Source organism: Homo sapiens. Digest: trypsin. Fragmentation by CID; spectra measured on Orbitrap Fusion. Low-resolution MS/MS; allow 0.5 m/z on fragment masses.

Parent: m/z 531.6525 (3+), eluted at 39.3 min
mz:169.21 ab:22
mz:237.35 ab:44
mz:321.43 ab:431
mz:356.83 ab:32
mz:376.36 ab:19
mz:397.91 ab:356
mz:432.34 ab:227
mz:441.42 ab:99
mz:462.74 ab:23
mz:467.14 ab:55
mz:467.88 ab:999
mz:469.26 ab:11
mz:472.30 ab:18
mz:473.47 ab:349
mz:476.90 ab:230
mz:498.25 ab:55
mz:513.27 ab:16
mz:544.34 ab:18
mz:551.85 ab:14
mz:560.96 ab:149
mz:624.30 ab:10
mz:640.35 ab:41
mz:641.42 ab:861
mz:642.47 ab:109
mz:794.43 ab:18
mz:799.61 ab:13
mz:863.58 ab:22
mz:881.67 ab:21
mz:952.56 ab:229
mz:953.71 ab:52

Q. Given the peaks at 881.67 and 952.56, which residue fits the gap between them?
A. For a gap of 70.89, the match is alanine (A), with residue mass 71.04.

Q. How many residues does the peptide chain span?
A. Residue count: 11.

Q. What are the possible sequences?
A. [TMT6plex]-PEPAK[Acetyl]SAPAPK[TMT6plex]
Match confidence: very high

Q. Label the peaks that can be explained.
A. 237.35 = y2²⁺; 321.43 = y4²⁺; 356.83 = y5²⁺; 397.91 = b5²⁺; 432.34 = b6-H2O²⁺; 441.42 = b6²⁺; 467.88 = b7-H2O²⁺; 473.47 = y2; 476.90 = b7²⁺; 560.96 = b9²⁺; 641.42 = y4; 642.47 = y4 isotope; 794.43 = b5; 799.61 = y6; 863.58 = b6-H2O; 881.67 = b6; 952.56 = b7; 953.71 = b7 isotope

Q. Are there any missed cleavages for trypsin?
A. Count: 0.

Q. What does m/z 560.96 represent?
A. The identity of the m/z 560.96 peak is b9²⁺: the first 9 residues (PEPAKSAPA), charge 2+.